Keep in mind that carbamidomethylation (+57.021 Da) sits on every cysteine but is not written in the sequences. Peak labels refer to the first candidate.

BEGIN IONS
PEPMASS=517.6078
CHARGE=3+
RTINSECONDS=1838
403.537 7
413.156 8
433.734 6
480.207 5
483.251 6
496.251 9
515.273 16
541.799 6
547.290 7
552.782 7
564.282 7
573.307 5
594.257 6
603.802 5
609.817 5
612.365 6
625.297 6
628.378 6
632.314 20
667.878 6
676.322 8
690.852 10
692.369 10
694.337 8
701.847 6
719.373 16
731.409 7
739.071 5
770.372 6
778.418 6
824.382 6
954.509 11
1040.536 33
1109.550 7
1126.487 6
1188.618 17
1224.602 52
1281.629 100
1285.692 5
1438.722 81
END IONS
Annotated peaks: y4 = 515.273, y7²⁺ +HTL = 433.734, y9 +SS = 1040.536, y10²⁺ +S = 564.282, y11 +P = 1224.602, y12 +G = 1281.629, y13²⁺ +V = 690.852, y14²⁺ +G = 719.373, b12²⁺ = 547.290, y10-H2O = 1109.550, y11-H2O²⁺ = 603.802, y12-H2O²⁺ = 632.314
Top hit: IGVGPSSSHTLGPWR
Estimated probability: 0.99
Molecular formula: C69H107N21O20
Monoisotopic mass: 1549.8001 Da
Precursor error: +0.9 ppm
Matched intensity: 51%
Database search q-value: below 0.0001
Neutral mass: 1549.802 Da

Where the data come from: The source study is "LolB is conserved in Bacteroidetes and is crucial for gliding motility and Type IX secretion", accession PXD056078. Organism(s): Flavobacterium johnsoniae. Proteolysis was carried out with trypsin. MS used: timsTOF Pro.